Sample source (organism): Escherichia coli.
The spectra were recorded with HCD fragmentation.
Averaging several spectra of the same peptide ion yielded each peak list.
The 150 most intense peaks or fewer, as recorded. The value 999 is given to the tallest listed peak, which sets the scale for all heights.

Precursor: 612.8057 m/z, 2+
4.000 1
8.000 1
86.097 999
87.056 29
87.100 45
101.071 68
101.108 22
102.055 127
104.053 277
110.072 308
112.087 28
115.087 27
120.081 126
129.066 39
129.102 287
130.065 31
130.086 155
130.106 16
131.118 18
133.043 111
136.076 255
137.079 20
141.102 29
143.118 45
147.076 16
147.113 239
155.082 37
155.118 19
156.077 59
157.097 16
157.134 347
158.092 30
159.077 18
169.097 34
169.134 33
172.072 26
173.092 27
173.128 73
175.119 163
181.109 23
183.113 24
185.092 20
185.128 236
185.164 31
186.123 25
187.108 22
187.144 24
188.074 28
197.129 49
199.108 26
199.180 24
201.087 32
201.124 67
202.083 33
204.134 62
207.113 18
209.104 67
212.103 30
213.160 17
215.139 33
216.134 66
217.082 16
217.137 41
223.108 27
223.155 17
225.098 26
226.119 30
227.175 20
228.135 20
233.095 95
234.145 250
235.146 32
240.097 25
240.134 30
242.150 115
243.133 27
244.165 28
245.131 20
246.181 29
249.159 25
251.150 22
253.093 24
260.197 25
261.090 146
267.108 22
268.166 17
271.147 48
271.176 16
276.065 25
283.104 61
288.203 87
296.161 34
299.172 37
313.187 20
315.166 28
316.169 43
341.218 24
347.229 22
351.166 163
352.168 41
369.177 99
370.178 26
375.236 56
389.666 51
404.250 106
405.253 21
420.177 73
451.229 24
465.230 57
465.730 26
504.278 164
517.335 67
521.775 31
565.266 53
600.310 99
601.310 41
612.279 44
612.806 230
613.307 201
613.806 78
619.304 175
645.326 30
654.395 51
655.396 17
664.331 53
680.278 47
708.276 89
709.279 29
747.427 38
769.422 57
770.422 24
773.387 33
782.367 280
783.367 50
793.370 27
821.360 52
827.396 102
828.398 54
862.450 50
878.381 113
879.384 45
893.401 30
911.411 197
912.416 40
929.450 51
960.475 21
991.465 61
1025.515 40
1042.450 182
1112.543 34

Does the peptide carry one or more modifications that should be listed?
Yes, it bears cyclisation to pyroglutamate on Q1 and carbamidomethylation on C4.

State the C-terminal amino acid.
K, that is, lysine.

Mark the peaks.
147.113 [y(1)], 234.145 [y(2)], 347.229 [y(3)], 404.250 [y(4)], 517.335 [y(5)], 654.395 [y(6)], 769.422 [y(7)], 929.450 [y(8)], 465.230 [y(8)(2+)], 521.775 [y(9)(2+)], 296.161 [b(3)], 708.276 [b(6)], 821.360 [b(7)], 878.381 [b(8)], 991.465 [b(9)], 129.102 [y(1)-H2O], 130.086 [y(1)-NH3], 216.134 [y(2)-H2O], 1025.515 [y(9)-NH3], 155.082 [a(2)], 268.166 [a(3)], 680.278 [a(6)], 793.370 [a(7)], 612.806 [parent(2+)], 86.097 [immonium L/I], 101.108 [immonium K], 110.072 [immonium H], 133.043 [immonium C(cam)], 87.100 [immonium L/I iso1], 130.106 [y(1)-H2O iso1], 235.146 [y(2) iso1], 405.253 [y(4) iso1], 465.730 [y(8)(2+) iso1], 613.307 [parent(2+) iso1], 613.806 [parent(2+) iso2], 655.396 [y(6) iso1], 709.279 [b(6) iso1], 770.422 [y(7) iso1], 879.384 [b(8) iso1]

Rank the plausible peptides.
Q(-17.03)ALC(+57.02)DHLGISK
Match confidence: high, 99%

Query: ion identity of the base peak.
m/z 86.097 is identified as immonium L/I, representing the immonium ion of leucine or isoleucine.

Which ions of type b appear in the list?
b3, b6, b7, b8 and b9.

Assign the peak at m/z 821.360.
Peak m/z 821.360 -> b(7): the first 7 residues (QALCDHL), charge 1+.